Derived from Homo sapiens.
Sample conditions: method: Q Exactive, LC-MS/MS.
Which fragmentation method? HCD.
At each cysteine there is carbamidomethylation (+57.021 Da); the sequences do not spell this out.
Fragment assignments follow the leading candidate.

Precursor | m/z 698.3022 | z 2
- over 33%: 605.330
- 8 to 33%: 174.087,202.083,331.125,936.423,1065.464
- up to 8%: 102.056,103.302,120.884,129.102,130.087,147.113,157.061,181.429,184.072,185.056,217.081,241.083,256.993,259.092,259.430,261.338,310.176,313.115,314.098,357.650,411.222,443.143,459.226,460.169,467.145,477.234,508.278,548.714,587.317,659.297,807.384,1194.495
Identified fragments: 102.06 (imm. E); 129.10 (y1-H2O); 130.09 (y1-NH3); 147.11 (y1); 174.09 (a2); 184.07 (b2-H2O); 185.06 (b2-NH3); 202.08 (b2); 217.08 (internal SE); 241.08 (internal EE-H2O); 259.09 (internal EE); 310.18 (y2); 313.12 (b3-H2O); 314.10 (b3-NH3); 331.13 (b3); 411.22 (y3); 443.14 (b4-NH3); 459.23 (internal PPTY); 460.17 (b4); 508.28 (y4); 587.32 (y5-H2O); 605.33 (y5); 807.38 (y7); 936.42 (y8); 1065.46 (y9); 1194.50 (y10)
Proposed peptides:
  NSEEESDPPTYK (prob. 99%)
Modifications: none | Calculated monoisotopic mass: 1394.5838 Da | Precursor error: +4.4 ppm | Bond coverage: 9 of 11 | Source protein: Vigilin (HDLBP, Q00341) | Position in protein: 30-41 | Protein's organism: Homo sapiens | Order taken from the database: N1-S2, S6-D7